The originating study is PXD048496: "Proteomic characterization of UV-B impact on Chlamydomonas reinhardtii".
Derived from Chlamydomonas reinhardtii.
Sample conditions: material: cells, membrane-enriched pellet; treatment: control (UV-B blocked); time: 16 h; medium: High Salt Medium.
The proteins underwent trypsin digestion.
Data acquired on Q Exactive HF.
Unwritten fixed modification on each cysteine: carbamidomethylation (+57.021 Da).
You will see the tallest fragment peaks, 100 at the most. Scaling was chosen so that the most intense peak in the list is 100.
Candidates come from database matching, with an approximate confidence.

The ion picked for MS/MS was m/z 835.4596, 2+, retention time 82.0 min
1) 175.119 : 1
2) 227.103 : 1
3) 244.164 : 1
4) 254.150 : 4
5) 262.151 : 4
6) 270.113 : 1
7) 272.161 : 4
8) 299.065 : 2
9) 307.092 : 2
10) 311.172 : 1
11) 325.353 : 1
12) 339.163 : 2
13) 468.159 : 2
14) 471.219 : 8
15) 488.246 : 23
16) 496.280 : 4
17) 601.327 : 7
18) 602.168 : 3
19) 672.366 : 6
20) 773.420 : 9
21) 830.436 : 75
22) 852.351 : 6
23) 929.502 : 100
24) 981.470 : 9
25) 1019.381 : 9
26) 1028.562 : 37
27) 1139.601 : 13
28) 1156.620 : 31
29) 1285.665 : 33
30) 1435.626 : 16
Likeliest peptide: ASLIEQVVGTALPESR
Estimated probability: 99%
Modified residues: none; Calculated monoisotopic mass: 1668.9046 Da; Precursor error: -0.0 ppm; Matched intensity: 87%; Backbone bonds with an ion: 12 of 15; Observed mass: 1668.905 Da
Annotated peaks: y1 175.119; y2 262.151; y4 488.246; y5 601.327; y6 672.366; y7 773.420; y8 830.436; y9 929.502; y10 1028.562; y11 1156.620; y12 1285.665; b3 272.161; y4-NH3 471.219; y11-NH3 1139.601; b3-H2O 254.150; b5-H2O 496.280; a3 244.164; internal-PE 227.103